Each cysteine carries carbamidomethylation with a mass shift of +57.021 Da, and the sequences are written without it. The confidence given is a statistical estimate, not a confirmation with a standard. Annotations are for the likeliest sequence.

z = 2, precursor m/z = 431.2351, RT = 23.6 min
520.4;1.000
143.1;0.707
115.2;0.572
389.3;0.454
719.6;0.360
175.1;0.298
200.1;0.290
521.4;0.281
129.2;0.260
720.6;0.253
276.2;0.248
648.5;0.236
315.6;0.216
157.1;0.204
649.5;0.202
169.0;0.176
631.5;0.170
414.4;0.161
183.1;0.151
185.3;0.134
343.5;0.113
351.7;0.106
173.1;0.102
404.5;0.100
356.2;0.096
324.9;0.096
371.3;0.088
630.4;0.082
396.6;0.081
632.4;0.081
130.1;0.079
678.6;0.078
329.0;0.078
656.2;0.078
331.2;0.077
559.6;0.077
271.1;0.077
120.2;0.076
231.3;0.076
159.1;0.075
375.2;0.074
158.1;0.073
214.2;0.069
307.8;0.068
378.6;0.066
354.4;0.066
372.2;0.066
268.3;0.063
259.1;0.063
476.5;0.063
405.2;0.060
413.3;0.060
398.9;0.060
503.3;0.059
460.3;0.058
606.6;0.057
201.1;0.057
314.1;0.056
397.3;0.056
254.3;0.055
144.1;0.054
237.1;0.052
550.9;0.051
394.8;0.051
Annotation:
- 175.1: y1
- 276.2: y2
- 389.3: y3
- 520.4: y4
- 648.5: y5
- 324.9: y5(2+)
- 719.6: y6
- 143.1: b2
- 214.2: b3
- 157.1: y1-H2O
- 259.1: y2-NH3
- 371.3: y3-H2O
- 503.3: y4-NH3
- 630.4: y5-H2O
- 631.5: y5-NH3
- 115.2: a2
- 521.4: y4+i
- 632.4: y5-NH3+i
Potential peptides:
1. AAAQMLTR, 99%
Molecular formula: C35H64N12O11S; Matched intensity: 53%; Precursor neutral mass: 860.456 Da; Order not fixed by the main ion series: none

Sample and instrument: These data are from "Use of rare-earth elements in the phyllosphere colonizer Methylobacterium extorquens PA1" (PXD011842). Taxon: Methylorubrum extorquens PA1. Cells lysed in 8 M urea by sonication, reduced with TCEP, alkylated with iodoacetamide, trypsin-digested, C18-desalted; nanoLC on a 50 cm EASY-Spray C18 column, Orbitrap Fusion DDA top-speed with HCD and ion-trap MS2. Recorded for this sample: strain: PA1; material: bacterial cells. Cleavage enzyme: trypsin. Instrument and fragmentation method: Orbitrap Fusion, HCD. Low-resolution MS/MS; allow 0.5 m/z on fragment masses.